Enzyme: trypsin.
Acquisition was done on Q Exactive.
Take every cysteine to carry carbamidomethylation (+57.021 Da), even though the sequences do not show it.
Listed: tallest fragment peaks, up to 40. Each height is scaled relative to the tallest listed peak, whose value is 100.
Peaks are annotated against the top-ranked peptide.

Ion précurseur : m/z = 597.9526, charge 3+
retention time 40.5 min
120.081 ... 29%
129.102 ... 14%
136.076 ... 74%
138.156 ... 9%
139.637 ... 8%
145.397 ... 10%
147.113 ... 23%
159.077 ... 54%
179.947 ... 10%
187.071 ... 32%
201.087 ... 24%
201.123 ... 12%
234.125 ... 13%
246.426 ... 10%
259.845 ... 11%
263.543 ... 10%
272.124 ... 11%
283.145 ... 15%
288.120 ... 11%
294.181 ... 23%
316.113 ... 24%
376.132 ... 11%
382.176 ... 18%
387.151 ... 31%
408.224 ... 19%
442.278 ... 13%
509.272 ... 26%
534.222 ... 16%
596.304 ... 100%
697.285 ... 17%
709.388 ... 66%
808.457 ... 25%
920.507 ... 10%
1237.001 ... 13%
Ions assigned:
ion	m/z
y1	147.113
y2	294.181
y3	408.224
y4	509.272
y5	596.304
y6	709.388
y7	808.457
b2	187.071
b3	316.113
b4	387.151
b5	534.222
b6	697.285
y1-H2O	129.102
a2	159.077
a3	288.120
int(AE)	201.087
int(LS)	201.123
int(AEA)	272.124
int(AFY)	382.176
imm(F)	120.081
imm(Y)	136.076
Assignment: DAEAFYASEVLSTNFK [0.99]
Mods: none
Elemental formula: C81H118N18O28
Calculated mass: 1790.8363 Da
Precursor mass error: -0.2 ppm
Intensity explained: 82%
Backbone bonds with an ion: 12 of 15
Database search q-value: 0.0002
Neutral mass: 1790.836 Da
Order taken from the database: D1-A2, A7-E9